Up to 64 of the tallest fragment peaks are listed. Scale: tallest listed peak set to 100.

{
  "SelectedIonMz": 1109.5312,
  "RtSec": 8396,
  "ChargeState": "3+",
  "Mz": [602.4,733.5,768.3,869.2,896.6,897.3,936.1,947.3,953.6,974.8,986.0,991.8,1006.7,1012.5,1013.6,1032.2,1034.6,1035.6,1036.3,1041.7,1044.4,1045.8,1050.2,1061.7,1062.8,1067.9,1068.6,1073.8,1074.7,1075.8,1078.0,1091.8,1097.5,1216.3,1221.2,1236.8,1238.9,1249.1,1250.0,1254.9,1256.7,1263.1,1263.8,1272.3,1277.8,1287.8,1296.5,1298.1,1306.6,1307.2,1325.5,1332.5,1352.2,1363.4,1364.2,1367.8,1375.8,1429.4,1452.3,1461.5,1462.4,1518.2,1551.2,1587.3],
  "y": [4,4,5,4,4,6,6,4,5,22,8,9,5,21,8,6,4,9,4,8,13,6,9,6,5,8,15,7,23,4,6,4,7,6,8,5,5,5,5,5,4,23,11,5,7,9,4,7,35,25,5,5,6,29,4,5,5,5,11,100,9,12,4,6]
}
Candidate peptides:
1) YELPVISPIDDK(+8.01)GVFTEEGGQFEGMFYDK(+8.01)	0.90
Modifications: a heavy SILAC label on K12 and a heavy SILAC label on K29
Monoisotopic mass: 3325.5712 Da
Mass error: +0.2 ppm
Explained intensity: 41%
Bonds covered: 8 of 28
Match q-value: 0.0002
Source protein: Isoleucine--tRNA ligase (ileS, A6QG93)
Protein positions: 341-369
Protein's organism: Staphylococcus aureus
Assigned peaks: 602.4 (b5); 768.3 (y6); 897.3 (y7); 974.8 (y17++ or y26+++); 1044.4 (y8); 1263.1 (y22++); 1306.6 (y23++); 1363.4 (y24++); 1452.3 (y26-H2O++); 1461.5 (y26++); 1518.2 (y27++)

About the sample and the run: Sample organism: Staphylococcus aureus subsp. aureus str. Newman. Proteins were digested with trypsin. Precursors were fragmented using CID. MS2 resolution: low (0.5 m/z tolerance).